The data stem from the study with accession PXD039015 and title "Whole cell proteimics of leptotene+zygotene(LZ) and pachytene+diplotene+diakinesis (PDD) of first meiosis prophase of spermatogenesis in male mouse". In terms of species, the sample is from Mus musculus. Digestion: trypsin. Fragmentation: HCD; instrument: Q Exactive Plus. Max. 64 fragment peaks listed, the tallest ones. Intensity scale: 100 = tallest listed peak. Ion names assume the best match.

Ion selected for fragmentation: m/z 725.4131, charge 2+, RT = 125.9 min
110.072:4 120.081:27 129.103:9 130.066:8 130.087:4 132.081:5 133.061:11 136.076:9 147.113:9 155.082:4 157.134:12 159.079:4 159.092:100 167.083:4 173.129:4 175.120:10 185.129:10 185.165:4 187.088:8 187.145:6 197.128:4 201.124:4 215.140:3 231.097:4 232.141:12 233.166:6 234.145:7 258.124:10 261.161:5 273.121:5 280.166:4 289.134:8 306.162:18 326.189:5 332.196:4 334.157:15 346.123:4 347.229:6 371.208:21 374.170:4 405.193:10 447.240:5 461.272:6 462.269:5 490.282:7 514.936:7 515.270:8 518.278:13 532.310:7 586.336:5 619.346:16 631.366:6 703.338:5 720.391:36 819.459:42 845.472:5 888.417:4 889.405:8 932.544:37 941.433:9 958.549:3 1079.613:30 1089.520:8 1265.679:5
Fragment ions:
* 147.113 = y1 +K
* 234.145 = y2 +S
* 347.229 = y3 +L
* 461.272 = y4 +N
* 532.310 = y5 +A
* 619.346 = y6 +S
* 720.391 = y7 +T
* 819.459 = y8 +V
* 932.544 = y9 +L
* 1079.613 = y10 +F
* 185.129 = b2 +LA
* 371.208 = b3 +W
* 518.278 = b4 +F
* 631.366 = b5 +L
* 129.103 = y1-H2O
* 130.087 = y1-NH3
* 157.134 = a2
* 490.282 = a4
* 159.079 = int SA
* 173.129 = int VT-CO
* 201.124 = int VT
* 233.166 = int FL-CO
* 258.124 = int AW
* 261.161 = int FL
* 273.121 = int SAN
* 306.162 = int WF-CO
* 334.157 = int WF
* 374.170 = int TSAN
* 405.193 = int AWF
* 447.240 = int WFL
* 120.081 = imm F
* 159.092 = imm W
Proposed sequence: LAWFLVTSANLSK (99%)
Calculated mass: 1448.8028 Da
Cleavages seen: 11 of 12
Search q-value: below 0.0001
Order not shown by the fragments: L1-A2